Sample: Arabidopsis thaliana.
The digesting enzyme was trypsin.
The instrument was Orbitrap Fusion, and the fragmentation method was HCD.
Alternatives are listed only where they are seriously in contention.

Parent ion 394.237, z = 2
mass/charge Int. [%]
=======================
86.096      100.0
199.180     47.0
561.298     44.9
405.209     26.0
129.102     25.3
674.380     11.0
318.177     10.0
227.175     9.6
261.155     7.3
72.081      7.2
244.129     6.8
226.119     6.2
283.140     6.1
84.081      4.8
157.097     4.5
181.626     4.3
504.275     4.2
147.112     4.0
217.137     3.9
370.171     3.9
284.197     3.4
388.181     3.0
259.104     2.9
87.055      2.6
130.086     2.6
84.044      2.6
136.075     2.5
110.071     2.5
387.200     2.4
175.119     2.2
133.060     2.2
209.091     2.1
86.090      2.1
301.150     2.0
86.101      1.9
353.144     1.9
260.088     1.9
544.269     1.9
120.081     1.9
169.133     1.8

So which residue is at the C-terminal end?
Residue: lysine (K).

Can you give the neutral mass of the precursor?
Mass (neutral) 786.459 Da, computed as (m/z − 1.00728) × 2.

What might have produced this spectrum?
* LLGVSGNK, 0.99

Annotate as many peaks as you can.
y1 +K 147.112
y2 +N 261.155
y3 +G 318.177
y4 +S 405.209
y5 +V 504.275
y6 +G 561.298
y7 +L 674.380
b2 +LL 227.175
b3 +G 284.197
y1-H2O 129.102
y1-NH3 130.086
y2-NH3 244.129
y3-NH3 301.150
y4-H2O 387.200
y4-NH3 388.181
y6-NH3 544.269
a2 199.180
int(GV) 157.097
int(SGN) 259.104
imm(V) 72.081
imm(K-NH3) 84.081
imm(L/I) 86.096
imm(N) 87.055

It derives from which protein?
Glutaredoxin-C4 (GRXC4, Q8LFQ6), residues 124 to 131; the same sequence is also encoded elsewhere (other genes: 1).